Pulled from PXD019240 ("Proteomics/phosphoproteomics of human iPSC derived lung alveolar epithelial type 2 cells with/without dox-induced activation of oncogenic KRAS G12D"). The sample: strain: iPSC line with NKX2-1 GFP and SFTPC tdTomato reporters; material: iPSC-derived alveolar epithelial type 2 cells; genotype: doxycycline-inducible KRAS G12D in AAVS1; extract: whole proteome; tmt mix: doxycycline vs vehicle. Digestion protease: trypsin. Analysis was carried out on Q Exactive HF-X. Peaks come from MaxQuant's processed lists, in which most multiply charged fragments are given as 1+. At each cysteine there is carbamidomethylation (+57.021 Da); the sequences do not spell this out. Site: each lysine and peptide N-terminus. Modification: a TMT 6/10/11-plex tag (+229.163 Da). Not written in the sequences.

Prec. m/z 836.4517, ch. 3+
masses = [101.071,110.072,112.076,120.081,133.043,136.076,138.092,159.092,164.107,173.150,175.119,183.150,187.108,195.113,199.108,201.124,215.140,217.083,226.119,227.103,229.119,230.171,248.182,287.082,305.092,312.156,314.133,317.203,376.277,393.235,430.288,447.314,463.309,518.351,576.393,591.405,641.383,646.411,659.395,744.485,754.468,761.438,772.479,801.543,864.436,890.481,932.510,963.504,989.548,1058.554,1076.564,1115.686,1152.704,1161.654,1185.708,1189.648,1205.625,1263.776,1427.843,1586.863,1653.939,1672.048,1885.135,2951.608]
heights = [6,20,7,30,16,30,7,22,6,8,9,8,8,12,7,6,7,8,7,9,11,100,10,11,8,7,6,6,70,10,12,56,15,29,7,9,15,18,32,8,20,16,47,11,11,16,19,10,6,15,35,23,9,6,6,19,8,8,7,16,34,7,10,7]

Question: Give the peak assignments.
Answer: 376.277 y1, 447.314 y2, 518.351 y3, 646.411 y4, 761.438 y5, 890.481 y6, 989.548 y7, 1205.625 y9, 317.203 b1, 430.288 b2, 659.395 b4, 772.479 b5, 932.510 b6, 1076.564 b8, 1189.648 b9, 641.383 b4-H2O, 754.468 b5-H2O, 1058.554 b8-H2O, 744.485 a5, 1161.654 a9, 201.124 internal VE-CO, 215.140 internal TI, 217.083 internal TD, 229.119 internal VE, 287.082 internal CSG-H2O, 305.092 internal CSG, 101.071 immonium Q, 133.043 immonium C(cam), 230.171 tag ion

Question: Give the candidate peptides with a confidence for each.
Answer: SIQTICSGLLTDVEDQAAK
Confidence in the match: confident

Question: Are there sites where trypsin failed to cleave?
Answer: The peptide contains none.

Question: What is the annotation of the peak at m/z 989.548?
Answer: m/z 989.548 is due to y7, that is, the last 7 residues (VEDQAAK), charge 1+.

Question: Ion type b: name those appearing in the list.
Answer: b1, b2, b4, b5, b6, b8 and b9.

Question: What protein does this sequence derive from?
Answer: Lysine-specific demethylase RSBN1L (RSBN1L, Q6PCB5), residues 275 to 293.